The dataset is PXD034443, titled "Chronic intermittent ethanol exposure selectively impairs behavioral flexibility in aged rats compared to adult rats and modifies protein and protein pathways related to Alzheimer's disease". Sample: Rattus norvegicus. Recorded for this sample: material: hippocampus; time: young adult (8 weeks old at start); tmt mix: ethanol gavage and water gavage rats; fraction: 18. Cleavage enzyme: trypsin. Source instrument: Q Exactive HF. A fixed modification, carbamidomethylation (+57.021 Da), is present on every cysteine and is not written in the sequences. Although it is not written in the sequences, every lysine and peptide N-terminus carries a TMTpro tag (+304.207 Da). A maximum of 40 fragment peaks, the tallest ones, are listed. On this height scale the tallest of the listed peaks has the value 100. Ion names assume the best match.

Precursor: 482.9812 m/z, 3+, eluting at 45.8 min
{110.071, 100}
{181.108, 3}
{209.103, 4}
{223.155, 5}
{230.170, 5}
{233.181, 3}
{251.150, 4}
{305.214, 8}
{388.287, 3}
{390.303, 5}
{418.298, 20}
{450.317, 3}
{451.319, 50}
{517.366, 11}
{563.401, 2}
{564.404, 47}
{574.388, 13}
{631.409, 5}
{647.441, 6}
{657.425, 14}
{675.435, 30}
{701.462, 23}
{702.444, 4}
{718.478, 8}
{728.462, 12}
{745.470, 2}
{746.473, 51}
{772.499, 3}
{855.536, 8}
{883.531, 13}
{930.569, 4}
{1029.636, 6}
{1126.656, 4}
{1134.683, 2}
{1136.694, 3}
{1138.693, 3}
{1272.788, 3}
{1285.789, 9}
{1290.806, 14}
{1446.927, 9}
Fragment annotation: 451.319 is y1 +K, 564.404 is y2 +L, 701.462 is y3 +H, 772.499 is y4 +A, 930.569 is y6 +GT, 1029.636 is y7 +V, 418.298 is b1 +L, 517.366 is b2 +V, 574.388 is b3 +G, 675.435 is b4 +T, 746.473 is b5 +A, 883.531 is b6 +H, 855.536 is y5-H2O, 657.425 is b4-H2O, 728.462 is b5-H2O, 390.303 is a1, 647.441 is a4, 718.478 is a5, 1446.927 is prec, 181.108 is internal AH-CO, 209.103 is internal AH, 223.155 is internal HL-CO, 251.150 is internal HL, 110.071 is immonium H, 305.214 is intact tag
Potential peptides:
1. LVGTAHLK: 99%
Chemical formula: C54[13C]14H117N13[15N]4O16; Theoretical neutral mass: 1445.9215 Da; Precursor mass error: +0.2 ppm; Explained intensity: 88%; Backbone bonds with an ion: 7 of 7; Order not fixed by the main ion series: none